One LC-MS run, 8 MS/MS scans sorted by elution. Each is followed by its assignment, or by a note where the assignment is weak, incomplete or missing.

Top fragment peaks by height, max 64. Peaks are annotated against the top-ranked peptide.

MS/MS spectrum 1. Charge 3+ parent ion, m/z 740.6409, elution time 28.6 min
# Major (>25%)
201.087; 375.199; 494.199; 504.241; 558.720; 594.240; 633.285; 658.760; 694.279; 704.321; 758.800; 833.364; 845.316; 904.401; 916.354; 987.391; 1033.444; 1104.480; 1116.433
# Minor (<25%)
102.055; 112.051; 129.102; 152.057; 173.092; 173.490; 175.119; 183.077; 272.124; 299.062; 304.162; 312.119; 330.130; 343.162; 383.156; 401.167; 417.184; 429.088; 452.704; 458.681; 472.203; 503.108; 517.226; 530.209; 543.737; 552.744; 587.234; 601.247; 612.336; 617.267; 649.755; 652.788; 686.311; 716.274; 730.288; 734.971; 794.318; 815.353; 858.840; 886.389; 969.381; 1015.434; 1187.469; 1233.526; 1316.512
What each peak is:
- y1, 175.12
- y2, 304.16
- y3, 375.20
- y4, 504.24
- y5, 633.29
- y6, 704.32
- y7, 833.36
- y7^2+, 417.18
- y8, 904.40
- y8^2+, 452.70
- y9, 1033.44
- y9^2+, 517.23
- y10, 1104.48
- y10^2+, 552.74
- y11, 1233.53
- y11^2+, 617.27
- y12^2+, 652.79
- b3, 343.16
- b4, 472.20
- b5, 587.23
- b6, 716.27
- b7, 845.32
- b8, 916.35
- b9, 987.39
- b10, 1116.43
- b11, 1187.47
- b12, 1316.51
- y6-18, 686.31
- y7-18, 815.35
- y8-18, 886.39
- y9-18, 1015.43
- y10-18^2+, 543.74
- b9-18, 969.38
- a2, 129.10
- precursor-17^3+, 734.97
- internal EA-28, 173.09
- internal EA-18, 183.08
- internal EA, 201.09
- internal EAA, 272.12
- internal EEA-18, 312.12
- internal EEA, 330.13
- internal EEAA, 401.17
- imm. E, 102.06
Top hit: VGE[Carbamidomethyl]EDEEAAEAEAEAEEAER
Est. probability: 30%
Other possibilities: VGEE[Carbamidomethyl]DEEAAEAEAEAEEAER [5%]
Too few site-determining ions to place the modification firmly.

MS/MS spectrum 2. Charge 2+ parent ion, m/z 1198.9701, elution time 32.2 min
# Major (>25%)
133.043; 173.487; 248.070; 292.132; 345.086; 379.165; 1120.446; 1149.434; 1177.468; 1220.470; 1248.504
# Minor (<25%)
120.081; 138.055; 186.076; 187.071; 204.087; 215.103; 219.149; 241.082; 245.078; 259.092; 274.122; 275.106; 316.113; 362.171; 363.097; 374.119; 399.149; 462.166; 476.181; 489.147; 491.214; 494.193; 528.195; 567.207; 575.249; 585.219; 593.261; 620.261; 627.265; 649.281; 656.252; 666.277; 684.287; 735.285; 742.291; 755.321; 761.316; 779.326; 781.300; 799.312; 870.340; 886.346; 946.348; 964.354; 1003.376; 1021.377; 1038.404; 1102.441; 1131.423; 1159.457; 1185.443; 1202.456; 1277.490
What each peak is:
- y2, 292.13
- y3, 379.17
- y4, 494.19
- y5, 593.26
- y7, 779.33
- y10, 1120.45
- y11, 1177.47
- y12, 1248.50
- b3, 362.17
- b4, 491.21
- b5, 620.26
- b6, 735.29
- b9, 964.35
- b10, 1021.38
- b11, 1149.43
- b12, 1220.47
- b13, 1277.49
- y2-18, 274.12
- y4-18, 476.18
- y5-18, 575.25
- y7-18, 761.32
- y10-18, 1102.44
- y11-18, 1159.46
- b9-18, 946.35
- b11-18, 1131.42
- b12-18, 1202.46
- a2, 219.15
- internal EG, 187.07
- internal VD, 215.10
- internal EE-18, 241.08
- internal DE, 245.08
- internal SC[Carbamidomethyl], 248.07
- internal EE, 259.09
- internal EGE, 316.11
- internal DSC[Carbamidomethyl]-18, 345.09
- internal DSC[Carbamidomethyl], 363.10
- internal DEE, 374.12
- internal GPDE, 399.15
- internal VDSC[Carbamidomethyl], 462.17
- internal DEED, 489.15
- internal PDEGE, 528.20
- internal PDEGEV, 627.27
- imm. F, 120.08
- imm. C(cam), 133.04
Top hit: FVDEEDGGDGQAGPDEGEVDSC[Carbamidomethyl]L
Est. probability: 99%
Other possibilities: -
PTMs: carbamidomethylation on C22; Elemental formula: C96H141N25O45S; Mass error: +0.9 ppm; Bond coverage: 14 of 22; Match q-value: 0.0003; Specificity: one end was not made by the enzyme

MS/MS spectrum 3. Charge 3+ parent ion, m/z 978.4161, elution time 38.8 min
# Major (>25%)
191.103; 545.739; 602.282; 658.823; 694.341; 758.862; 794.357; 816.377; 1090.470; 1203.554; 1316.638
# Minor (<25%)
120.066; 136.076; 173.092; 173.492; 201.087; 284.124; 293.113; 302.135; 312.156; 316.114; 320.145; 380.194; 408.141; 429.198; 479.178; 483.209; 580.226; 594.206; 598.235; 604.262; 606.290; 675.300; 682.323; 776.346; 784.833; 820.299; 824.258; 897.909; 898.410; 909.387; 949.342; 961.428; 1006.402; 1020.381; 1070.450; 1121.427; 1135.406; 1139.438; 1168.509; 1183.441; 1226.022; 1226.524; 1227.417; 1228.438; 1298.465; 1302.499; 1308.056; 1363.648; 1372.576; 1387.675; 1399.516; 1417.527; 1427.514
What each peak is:
- y1, 120.07
- y2, 191.10
- y3, 320.15
- y4, 483.21
- y5, 598.24
- y7, 794.36
- y8, 909.39
- y10, 1139.44
- y11, 1302.50
- y12, 1417.53
- b3, 380.19
- b5, 606.29
- b8, 961.43
- b9, 1090.47
- b9^2+, 545.74
- b10, 1203.55
- b10^2+, 602.28
- b11, 1316.64
- b11^2+, 658.82
- b12, 1387.68
- b12^2+, 694.34
- b13^2+, 758.86
- b14^2+, 816.38
- b15^2+, 897.91
- b18^2+, 1070.45
- b20^2+, 1168.51
- b21^2+, 1226.02
- y2-18, 173.09
- y3-18, 302.14
- y5-18, 580.23
- y7-18, 776.35
- y9-18, 1006.40
- y10-18, 1121.43
- y12-18, 1399.52
- internal AE, 201.09
- internal YE, 293.11
- internal DPV, 312.16
- internal AED, 316.11
- internal EDY, 408.14
- internal IAED, 429.20
- internal AEDY, 479.18
- internal PVDYE, 604.26
- internal PVDYEA, 675.30
- imm. Y, 136.08
- b15^2+ isotope, 898.41
- b21^2+ isotope, 1226.52
Top hit: HLEPEPEEEIIAEDYDDDPVDYEAT
Est. probability: 99%
Other possibilities: -
PTMs: none; Elemental formula: C127H181N27O53; Mass error: -1.1 ppm; Bond coverage: 17 of 24; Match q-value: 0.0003; Specificity: one end was not made by the enzyme

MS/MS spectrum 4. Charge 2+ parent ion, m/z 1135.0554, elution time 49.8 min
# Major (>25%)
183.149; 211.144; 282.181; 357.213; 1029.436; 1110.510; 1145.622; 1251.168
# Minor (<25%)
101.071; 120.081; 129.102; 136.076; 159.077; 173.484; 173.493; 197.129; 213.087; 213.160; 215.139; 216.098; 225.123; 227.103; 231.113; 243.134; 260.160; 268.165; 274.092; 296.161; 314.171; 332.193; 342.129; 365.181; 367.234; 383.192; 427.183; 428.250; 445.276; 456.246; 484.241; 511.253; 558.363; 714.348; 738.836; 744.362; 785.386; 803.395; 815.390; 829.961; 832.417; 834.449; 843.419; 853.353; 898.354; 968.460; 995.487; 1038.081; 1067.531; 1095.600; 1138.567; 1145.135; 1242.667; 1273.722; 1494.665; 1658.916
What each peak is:
- y3, 260.16
- y4, 357.21
- y5, 428.25
- b2, 213.16
- b8, 832.42
- b9, 995.49
- b10, 1110.51
- b14, 1494.67
- b8-17, 815.39
- internal APL, 282.18
- internal DPE, 342.13
- internal LLND, 456.25
- internal PETGV, 484.24
- imm. F, 120.08
- imm. Y, 136.08
Top hit: VLLNDGGYYDPETGVFTAPLAG
Est. probability: 90%
Other possibilities: -
PTMs: none; Elemental formula: C104H153N23O34; Mass error: +0.5 ppm; Bond coverage: 8 of 21; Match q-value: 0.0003; Specificity: one end was not made by the enzyme

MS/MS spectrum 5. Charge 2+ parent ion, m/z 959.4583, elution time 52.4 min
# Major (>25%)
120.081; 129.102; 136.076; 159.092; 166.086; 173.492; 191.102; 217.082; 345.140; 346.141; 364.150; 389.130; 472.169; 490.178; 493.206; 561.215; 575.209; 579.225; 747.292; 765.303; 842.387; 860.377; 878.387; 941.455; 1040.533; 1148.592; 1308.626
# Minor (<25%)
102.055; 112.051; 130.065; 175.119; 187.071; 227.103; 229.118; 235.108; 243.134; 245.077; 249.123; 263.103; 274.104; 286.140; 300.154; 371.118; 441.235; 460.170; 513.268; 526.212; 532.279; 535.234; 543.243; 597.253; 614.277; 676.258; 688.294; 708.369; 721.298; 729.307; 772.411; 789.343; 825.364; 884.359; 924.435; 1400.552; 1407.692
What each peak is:
- y2, 191.10
- y6, 579.23
- y7, 765.30
- y8, 878.39
- b2, 187.07
- b3, 300.15
- b5, 543.24
- b6, 614.28
- b7, 729.31
- b8, 842.39
- b9, 941.46
- b10, 1040.53
- y4-18, 345.14
- y5-18, 460.17
- y6-18, 561.22
- y7-18, 747.29
- y8-18, 860.38
- b5-17, 526.21
- b6-17, 597.25
- b8-17, 825.36
- b9-17, 924.44
- internal TDG, 274.10
- internal TDGD, 389.13
- imm. E, 102.06
- imm. W, 159.09
Top hit: GELENADLVVLWTDGDTA
Est. probability: 99%
Other possibilities: -
PTMs: none; Elemental formula: C83H128N20O32; Mass error: +0.9 ppm; Bond coverage: 11 of 17; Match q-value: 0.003; Specificity: one end was not made by the enzyme

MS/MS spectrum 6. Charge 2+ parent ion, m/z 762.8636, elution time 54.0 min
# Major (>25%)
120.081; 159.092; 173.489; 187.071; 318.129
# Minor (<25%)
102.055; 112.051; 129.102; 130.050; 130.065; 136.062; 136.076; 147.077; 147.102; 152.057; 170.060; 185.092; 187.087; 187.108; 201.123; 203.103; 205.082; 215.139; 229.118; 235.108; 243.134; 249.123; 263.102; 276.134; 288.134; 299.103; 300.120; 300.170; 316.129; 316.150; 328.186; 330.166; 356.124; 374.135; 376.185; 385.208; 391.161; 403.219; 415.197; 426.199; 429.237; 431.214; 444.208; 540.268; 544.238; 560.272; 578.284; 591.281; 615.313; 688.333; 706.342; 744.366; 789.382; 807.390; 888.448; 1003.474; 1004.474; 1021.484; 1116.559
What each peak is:
- y2, 205.08
- y3, 391.16
- b2, 203.10
- b3, 318.13
- b4, 431.21
- b5, 578.28
- b6, 706.34
- b7, 807.39
- b9, 1021.48
- y2-18, 187.07
- b2-18, 185.09
- b3-18, 300.12
- b5-18, 560.27
- b6-18, 688.33
- b7-18, 789.38
- b8-18, 888.45
- b9-18, 1003.47
- b10-18, 1116.56
- a4, 403.22
- internal TV, 201.12
- internal DI, 229.12
- internal FQ, 276.13
- internal WE-28, 288.13
- internal LW, 300.17
- internal WE, 316.13
- internal TVD, 316.15
- internal VDL, 328.19
- internal TDI, 330.17
- internal DIF, 376.19
- internal DLW, 415.20
- internal TVDL, 429.24
- internal QTVD, 444.21
- internal DLWE, 544.24
- imm. E, 102.06
- imm. F, 120.08
- imm. W, 159.09
- b9-18 isotope, 1004.47
Top hit: TTDIFQTVDLWEG
Est. probability: 99%
Other possibilities: -
PTMs: none; Elemental formula: C69H101N15O24; Mass error: -1.1 ppm; Bond coverage: 9 of 12; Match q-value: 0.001; Specificity: one end was not made by the enzyme

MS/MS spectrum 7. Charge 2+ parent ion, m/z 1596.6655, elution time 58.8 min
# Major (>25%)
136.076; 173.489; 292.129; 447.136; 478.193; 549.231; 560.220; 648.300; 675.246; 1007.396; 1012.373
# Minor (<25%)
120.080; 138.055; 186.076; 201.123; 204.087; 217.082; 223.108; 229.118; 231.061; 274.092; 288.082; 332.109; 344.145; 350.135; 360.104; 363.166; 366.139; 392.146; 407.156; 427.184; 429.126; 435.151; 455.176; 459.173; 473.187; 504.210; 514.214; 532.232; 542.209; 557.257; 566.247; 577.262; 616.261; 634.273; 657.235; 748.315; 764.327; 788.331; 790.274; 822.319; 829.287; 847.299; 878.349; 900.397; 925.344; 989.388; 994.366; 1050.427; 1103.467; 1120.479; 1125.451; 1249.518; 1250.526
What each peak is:
- y2, 223.11
- y5, 566.25
- y8, 925.34
- y9, 1012.37
- y10, 1125.45
- b3, 350.14
- b4, 478.19
- b5, 549.23
- b6, 648.30
- b8, 878.35
- b9, 1007.40
- b10, 1120.48
- b11, 1249.52
- y4-18, 435.15
- y9-18, 994.37
- b9-18, 989.39
- internal DDG, 288.08
- internal SED, 332.11
- internal DDI, 344.15
- internal DDE, 360.10
- internal YQA, 363.17
- internal EFD, 392.15
- internal DYQ, 407.16
- internal SEDD, 447.14
- internal VDDE, 459.17
- internal DDEI, 473.19
- imm. F, 120.08
- imm. Y, 136.08
- b11 isotope, 1250.53
Top hit: ADYQAVDDEIEANLEEFDISEDDIDDGF
Est. probability: 90%
Other possibilities: -
PTMs: none; Elemental formula: C136H194N30O59; Mass error: +1.9 ppm; Bond coverage: 13 of 27; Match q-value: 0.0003; Specificity: one end was not made by the enzyme

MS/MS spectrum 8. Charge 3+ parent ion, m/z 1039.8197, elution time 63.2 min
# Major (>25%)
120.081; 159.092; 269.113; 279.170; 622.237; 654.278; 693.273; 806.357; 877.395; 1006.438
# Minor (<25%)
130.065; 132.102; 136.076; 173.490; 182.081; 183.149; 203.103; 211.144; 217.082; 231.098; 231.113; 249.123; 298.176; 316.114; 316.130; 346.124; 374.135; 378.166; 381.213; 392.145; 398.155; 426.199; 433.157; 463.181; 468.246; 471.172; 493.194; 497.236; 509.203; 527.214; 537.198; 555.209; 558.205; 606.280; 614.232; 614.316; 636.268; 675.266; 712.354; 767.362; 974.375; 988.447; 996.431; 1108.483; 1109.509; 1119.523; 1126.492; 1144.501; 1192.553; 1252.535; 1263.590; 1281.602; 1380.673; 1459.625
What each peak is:
- y1, 132.10
- y2, 279.17
- y10, 1252.54
- b3, 392.15
- b4, 555.21
- b5, 654.28
- b6, 767.36
- b8, 996.43
- b9, 1109.51
- b11, 1281.60
- b12, 1380.67
- b3-18, 374.14
- b4-18, 537.20
- b5-18, 636.27
- b10-18, 1192.55
- b11-18, 1263.59
- a2, 249.12
- a4, 527.21
- internal PIS, 298.18
- internal DYV, 378.17
- internal EDST, 433.16
- internal PEED, 471.17
- internal PEEDS, 558.21
- imm. F, 120.08
- imm. Y, 136.08
- imm. W, 159.09
Top hit: EFDYVINDLTAVPISTSPEEDSTWEFL
Est. probability: 90%
Other possibilities: -
PTMs: none; Elemental formula: C142H205N29O50; Mass error: -0.6 ppm; Bond coverage: 11 of 26; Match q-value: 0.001; Specificity: one end was not made by the enzyme

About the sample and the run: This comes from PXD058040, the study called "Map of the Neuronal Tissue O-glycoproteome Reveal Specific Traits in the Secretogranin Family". Biological source: Homo sapiens. The study maps GalNAc-type O-glycosylation and glycosaminoglycan (GAG) attachment sites on neuronal proteins. These runs analyse GAG-glycopeptides from the secretome of wild-type SH-SY5Y neuroblastoma cells, used to identify GAG attachment sites, for example on Chromogranin A. Sample conditions: strain: SH-SY5Y; material: conditioned culture medium (secretome); genotype: wild type; medium: serum-free RPMI. Protein cleavage by trypsin. Data were collected with HCD fragmentation on Orbitrap Fusion.